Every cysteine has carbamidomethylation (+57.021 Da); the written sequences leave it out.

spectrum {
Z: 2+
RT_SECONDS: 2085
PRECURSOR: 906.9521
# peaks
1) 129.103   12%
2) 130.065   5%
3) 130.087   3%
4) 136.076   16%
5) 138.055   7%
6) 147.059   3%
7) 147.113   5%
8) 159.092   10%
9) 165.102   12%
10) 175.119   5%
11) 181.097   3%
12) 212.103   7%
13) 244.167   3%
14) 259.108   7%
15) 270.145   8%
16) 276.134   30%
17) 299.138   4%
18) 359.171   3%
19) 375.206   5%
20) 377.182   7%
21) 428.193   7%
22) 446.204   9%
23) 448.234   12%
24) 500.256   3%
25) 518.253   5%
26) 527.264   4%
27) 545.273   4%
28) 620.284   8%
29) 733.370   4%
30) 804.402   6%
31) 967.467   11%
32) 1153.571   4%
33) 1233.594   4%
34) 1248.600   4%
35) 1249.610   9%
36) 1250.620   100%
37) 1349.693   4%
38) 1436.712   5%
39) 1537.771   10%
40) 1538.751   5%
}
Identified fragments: y1 = 175.12, y3 = 448.23, y5 = 620.28, y6 = 733.37, y7 = 804.40, y8 = 967.47, y10 = 1153.57, y12 = 1349.69, y13 = 1436.71, y14 = 1537.77, b2 = 276.13, b3 = 377.18, b2-NH3 = 259.11, b3-H2O = 359.17, b4-H2O = 446.20, b5-H2O = 545.27, immonium Y = 136.08
Proposed peptides:
1) FQTSVPSVYAIGDCIR (0.99)
Modifications: only the fixed ones
Molecular formula: C80H125N21O25S
Bonds covered: 10 of 15
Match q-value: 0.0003
Precursor neutral mass: 1811.890 Da
Order taken from the database: F1-Q2, V5-P6, S7-V8, G12-D13, C14-I15

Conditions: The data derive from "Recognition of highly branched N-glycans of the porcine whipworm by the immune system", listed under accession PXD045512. Sample source (organism): Trichuris suis. The digest was prepared with trypsin. The instrument in this experiment was Q Exactive.